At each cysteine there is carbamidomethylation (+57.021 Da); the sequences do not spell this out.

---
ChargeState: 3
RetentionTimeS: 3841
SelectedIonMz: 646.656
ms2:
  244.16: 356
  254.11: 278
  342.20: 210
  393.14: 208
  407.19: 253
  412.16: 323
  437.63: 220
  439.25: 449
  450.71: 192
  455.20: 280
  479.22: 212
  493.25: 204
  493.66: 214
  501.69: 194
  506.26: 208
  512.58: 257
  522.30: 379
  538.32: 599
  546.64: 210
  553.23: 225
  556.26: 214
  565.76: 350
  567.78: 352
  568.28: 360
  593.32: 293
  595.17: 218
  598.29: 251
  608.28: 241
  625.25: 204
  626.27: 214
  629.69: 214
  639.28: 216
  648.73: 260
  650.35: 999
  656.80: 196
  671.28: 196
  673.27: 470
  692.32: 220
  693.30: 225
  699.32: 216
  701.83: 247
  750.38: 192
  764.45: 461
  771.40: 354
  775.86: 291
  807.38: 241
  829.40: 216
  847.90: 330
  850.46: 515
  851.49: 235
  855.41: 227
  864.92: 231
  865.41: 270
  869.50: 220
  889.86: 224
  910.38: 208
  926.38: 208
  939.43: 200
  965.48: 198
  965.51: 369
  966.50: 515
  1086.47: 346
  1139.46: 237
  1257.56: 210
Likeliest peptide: PIVEVAGQDISHWFDPK - low, 55% / another sequence or form - low, 45%
Observed mass: 1936.946 Da
Matched peaks: y4 506.26, y6 829.40, b4 439.25, b5 538.32, b15^2 847.90, y11-NH3^2 656.80, y12-NH3^2 692.32, y15-H2O^2 855.41

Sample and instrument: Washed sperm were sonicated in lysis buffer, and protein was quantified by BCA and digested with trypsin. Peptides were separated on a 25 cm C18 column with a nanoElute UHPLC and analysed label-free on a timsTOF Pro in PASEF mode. Experimental condition: organism: Macaca fascicularis; material: sperm. The protease used was trypsin. Recorded on timsTOF Pro.